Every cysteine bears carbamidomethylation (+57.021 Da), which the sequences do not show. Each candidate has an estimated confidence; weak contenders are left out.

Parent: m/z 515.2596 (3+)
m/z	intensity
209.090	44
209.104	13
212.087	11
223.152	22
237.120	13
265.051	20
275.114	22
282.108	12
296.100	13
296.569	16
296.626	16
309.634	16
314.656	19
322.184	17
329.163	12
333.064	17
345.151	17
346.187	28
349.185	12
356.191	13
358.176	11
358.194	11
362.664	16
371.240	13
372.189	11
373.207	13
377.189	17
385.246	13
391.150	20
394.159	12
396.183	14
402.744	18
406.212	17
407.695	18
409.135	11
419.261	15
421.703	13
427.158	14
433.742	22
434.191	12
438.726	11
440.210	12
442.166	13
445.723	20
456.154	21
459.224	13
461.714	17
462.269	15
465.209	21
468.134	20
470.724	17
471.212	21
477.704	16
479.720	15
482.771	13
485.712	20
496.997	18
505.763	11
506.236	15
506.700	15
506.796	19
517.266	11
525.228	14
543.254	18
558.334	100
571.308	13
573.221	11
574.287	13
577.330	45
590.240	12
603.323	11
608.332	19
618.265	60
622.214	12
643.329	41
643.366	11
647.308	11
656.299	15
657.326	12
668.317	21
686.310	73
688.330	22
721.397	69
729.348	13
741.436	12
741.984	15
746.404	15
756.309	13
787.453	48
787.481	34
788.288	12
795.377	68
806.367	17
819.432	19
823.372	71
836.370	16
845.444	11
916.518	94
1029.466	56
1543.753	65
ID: IERDGDHYVINGR
Conf.: 0.90
Modified residues: none
Precursor error: +2.0 ppm
Backbone bonds with an ion: 5 of 12
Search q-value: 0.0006
Protein's organism: Caulobacter vibrioides
Measured neutral mass: 1542.757 Da
Stretches of unproven order: I1-D6, N11-R13
Assignments: y5 558.334 | b6 686.310 | b7 823.372 | y6 721.397 | a7 795.377 | p 1543.753 | y3 346.187 | b9 2+ 543.254 | a3 371.240

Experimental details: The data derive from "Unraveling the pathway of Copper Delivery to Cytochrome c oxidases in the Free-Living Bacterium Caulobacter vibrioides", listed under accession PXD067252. Taxon: Caulobacter vibrioides NA1000. Recorded for this sample: strain: NA1000; material: whole cells. Proteolysis was carried out with trypsin. Acquired on timsTOF Pro.